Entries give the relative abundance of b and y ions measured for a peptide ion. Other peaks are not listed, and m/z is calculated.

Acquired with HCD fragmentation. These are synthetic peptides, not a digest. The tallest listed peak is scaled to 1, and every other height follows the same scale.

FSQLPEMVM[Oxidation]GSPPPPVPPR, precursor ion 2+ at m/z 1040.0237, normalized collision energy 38
175.12 | 0.172 y1
235.11 | 0.025 b2
272.17 | 0.025 y2
363.17 | 0.155 b3
369.22 | 0.420 y3
476.25 | 0.026 b4
565.35 | 0.076 y5
662.40 | 0.167 y6
759.45 | 0.217 y7
856.50 | 1.000 y8
943.54 | 0.123 y9
1000.56 | 0.337 y10
1147.59 | 0.078 y11
1246.66 | 0.023 y12
1603.80 | 0.028 y15

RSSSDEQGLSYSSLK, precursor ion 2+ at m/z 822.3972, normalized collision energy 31
147.11 | 0.933 y1
260.20 | 0.530 y2
347.23 | 0.549 y3
424.18 | 0.139 b8++
434.26 | 0.629 y4
480.72 | 0.192 b9++
524.24 | 0.347 b10++
533.23 | 0.910 b5
597.32 | 0.264 y5
605.77 | 0.079 b11++
649.29 | 0.103 b12++
662.27 | 0.438 b6
684.36 | 0.452 y6
790.33 | 0.404 b7
847.35 | 0.475 b8
854.46 | 0.276 y8
960.44 | 1.000 b9
982.52 | 0.130 y9
1047.47 | 0.828 b10
1111.56 | 0.337 y10
1210.53 | 0.491 b11
1297.57 | 0.515 b12
1384.60 | 0.600 b13
1497.68 | 0.509 b14

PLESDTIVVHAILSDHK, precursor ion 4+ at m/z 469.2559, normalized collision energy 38
147.11 | 1.000 y1
211.14 | 0.528 b2
284.17 | 0.875 y2
340.19 | 0.428 b3
399.20 | 0.113 y3
427.22 | 0.319 b4
460.75 | 0.685 y8++
486.23 | 0.308 y4
510.29 | 0.543 y9++
542.25 | 0.532 b5
559.82 | 0.130 y10++
599.31 | 0.465 y5
643.29 | 0.247 b6
712.40 | 0.304 y6
783.44 | 0.668 y7
920.49 | 0.225 y8

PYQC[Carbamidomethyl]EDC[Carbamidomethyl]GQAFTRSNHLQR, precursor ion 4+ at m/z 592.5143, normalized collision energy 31
175.12 | 0.081 y1
261.12 | 0.119 b2
277.16 | 0.031 y4++
303.18 | 0.032 y2
304.17 | 0.017 y7+++
334.19 | 0.017 y5++
389.18 | 0.164 b3
410.55 | 0.039 y10+++
416.26 | 0.054 y3
455.75 | 0.018 y7++
472.25 | 0.040 y12+++
506.28 | 0.088 y8++
525.59 | 0.040 y13+++
549.21 | 0.105 b4
579.81 | 0.494 y9++
615.33 | 1.000 y10++
660.29 | 0.043 y16+++
678.26 | 0.083 b5
679.36 | 0.271 y11++
707.87 | 0.601 y12++
754.40 | 0.036 y6
787.88 | 0.202 y13++
793.28 | 0.169 b6
845.40 | 0.133 y14++
907.86 | 0.023 b15++
909.92 | 0.097 y15++
953.31 | 0.029 b7
989.93 | 0.086 y16++
1010.33 | 0.027 b8

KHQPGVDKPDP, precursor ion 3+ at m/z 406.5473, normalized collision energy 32
116.07 | 1.000 y1
197.61 | 0.058 b3++
231.10 | 0.110 y2
266.16 | 0.120 b2
274.65 | 0.138 b5++
328.15 | 0.343 y3
394.22 | 0.218 b3
412.71 | 0.104 y8++
548.29 | 0.084 b5
571.27 | 0.312 y5
670.34 | 0.087 y6
727.36 | 0.094 y7

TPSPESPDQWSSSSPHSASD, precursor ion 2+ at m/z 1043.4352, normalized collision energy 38
134.04 | 0.024 y1
199.11 | 1.000 b2
221.08 | 0.087 y2
286.14 | 0.390 b3
512.24 | 0.085 b5
516.20 | 0.336 y5
599.27 | 0.082 b6
613.26 | 0.873 y6
700.29 | 0.090 y7
744.31 | 0.032 y14++
787.32 | 0.088 y8
811.35 | 0.065 b8
874.35 | 0.136 y9
939.41 | 0.080 b9
944.39 | 0.036 y18++
961.39 | 0.231 y10
1147.47 | 0.079 y11
1275.52 | 0.038 y12
1487.60 | 0.106 y14